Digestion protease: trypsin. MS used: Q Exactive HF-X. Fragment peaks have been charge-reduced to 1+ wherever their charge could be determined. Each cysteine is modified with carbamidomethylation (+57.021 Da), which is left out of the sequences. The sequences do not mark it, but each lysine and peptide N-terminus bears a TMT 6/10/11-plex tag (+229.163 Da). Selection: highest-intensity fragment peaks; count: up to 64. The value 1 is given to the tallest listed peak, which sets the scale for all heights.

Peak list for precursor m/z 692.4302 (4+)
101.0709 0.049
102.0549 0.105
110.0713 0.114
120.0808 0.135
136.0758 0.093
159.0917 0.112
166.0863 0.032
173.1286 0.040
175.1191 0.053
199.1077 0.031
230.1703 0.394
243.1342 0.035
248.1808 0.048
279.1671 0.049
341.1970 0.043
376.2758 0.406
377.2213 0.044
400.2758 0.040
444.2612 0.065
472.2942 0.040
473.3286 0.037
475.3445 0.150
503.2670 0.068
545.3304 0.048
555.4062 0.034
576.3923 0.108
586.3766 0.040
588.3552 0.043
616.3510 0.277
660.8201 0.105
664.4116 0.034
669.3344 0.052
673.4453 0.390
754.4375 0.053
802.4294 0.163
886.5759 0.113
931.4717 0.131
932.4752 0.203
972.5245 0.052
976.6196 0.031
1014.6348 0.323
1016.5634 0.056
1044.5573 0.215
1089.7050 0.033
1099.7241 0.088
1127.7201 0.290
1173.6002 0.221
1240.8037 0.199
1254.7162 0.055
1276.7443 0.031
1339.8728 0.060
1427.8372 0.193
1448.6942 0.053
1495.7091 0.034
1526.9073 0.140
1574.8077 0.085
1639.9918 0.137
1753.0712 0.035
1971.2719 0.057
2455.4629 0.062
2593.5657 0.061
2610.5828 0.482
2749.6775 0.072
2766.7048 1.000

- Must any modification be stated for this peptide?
  No modification to report.

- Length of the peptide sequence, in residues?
  17 residues long.

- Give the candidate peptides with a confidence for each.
  KGLEQLLVGGSHLKENK, probability 0.99

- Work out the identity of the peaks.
  376.2758 y(1); 976.6196 y(4); 1089.7050 y(5); 1427.8372 y(9); 1526.9073 y(10); 1639.9918 y(11); 1753.0712 y(12); 886.5759 b(4); 1014.6348 b(5); 1127.7201 b(6); 1240.8037 b(7); 1339.8728 b(8); 1099.7241 a(6); 2766.7048 precursor; 101.0709 Imm-Q; 102.0549 Imm-E; 110.0713 Imm-H; 230.1703 intact tag

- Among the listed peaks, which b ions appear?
  b4, b5, b6, b7 and b8.

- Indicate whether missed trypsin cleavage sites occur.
  2 missed: after K1 and K14.

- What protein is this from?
  Collagen alpha-1(VI) chain (COL6A1, P12109), residues 135 to 151.

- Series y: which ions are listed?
  y1, y4, y5, y9, y10, y11 and y12.